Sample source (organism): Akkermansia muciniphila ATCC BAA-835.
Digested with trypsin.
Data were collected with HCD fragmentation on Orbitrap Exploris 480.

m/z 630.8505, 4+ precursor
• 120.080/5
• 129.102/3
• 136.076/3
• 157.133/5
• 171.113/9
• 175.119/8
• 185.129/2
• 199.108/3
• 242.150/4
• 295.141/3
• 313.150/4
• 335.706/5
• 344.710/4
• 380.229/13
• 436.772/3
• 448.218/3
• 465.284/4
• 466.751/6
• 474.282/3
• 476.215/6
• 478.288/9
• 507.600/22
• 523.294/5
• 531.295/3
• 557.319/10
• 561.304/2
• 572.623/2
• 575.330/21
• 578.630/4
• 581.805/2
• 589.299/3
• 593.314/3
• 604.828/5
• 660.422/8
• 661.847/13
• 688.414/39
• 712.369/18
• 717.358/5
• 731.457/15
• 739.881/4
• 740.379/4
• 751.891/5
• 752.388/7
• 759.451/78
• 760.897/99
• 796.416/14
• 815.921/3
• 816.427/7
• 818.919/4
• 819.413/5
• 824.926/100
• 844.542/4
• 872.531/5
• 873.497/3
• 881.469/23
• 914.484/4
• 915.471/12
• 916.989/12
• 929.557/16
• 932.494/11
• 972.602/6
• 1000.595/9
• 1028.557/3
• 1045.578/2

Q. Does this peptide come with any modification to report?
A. Modifications to report: none.

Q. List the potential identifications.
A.
1) RLGFTLAIGAPTNYLPLEDFRR, near certain, 99%

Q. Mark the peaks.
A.
120.080	immonium F
136.076	immonium Y
157.133	internal LA-CO
171.113	internal LG
175.119	y1
185.129	internal LA
199.108	internal PT
242.150	internal AIG
295.141	internal PTN-H2O
313.150	internal PTN
335.706	b6-H2O²⁺
344.710	b6²⁺
380.229	b7²⁺
436.772	b8²⁺
465.284	b9²⁺
466.751	y7²⁺
474.282	b4
476.215	internal PTNY
478.288	y3
507.600	y12³⁺
523.294	y8²⁺
557.319	b5-H2O
575.330	b5
589.299	internal PTNYL
593.314	y4
604.828	y9²⁺
660.422	a6
661.847	y10²⁺
688.414	b6
712.369	y11²⁺
731.457	a7
751.891	y12-H2O²⁺
752.388	y12-NH3²⁺
759.451	b7
760.897	y12²⁺
796.416	y13²⁺
815.921	y14-H2O²⁺
824.926	y14²⁺
844.542	a8
872.531	b8
881.469	y15²⁺
914.484	y7-H2O
915.471	y7-NH3
916.989	y16²⁺
929.557	b9
932.494	y7
972.602	a10
1000.595	b10
1028.557	y8-NH3
1045.578	y8

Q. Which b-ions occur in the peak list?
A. b4, b5, b6, b7, b8, b9 and b10.

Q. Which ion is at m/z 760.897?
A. The signal at m/z 760.897 corresponds to y12²⁺, namely the last 12 residues (PTNYLPLEDFRR), charge 2+.

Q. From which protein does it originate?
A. Ornithine carbamoyltransferase (arcB, B2UML6), residues 173 to 194.

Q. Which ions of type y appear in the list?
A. y1, y3, y4, y7, y8, y9, y10, y11, y12, y13, y14, y15 and y16.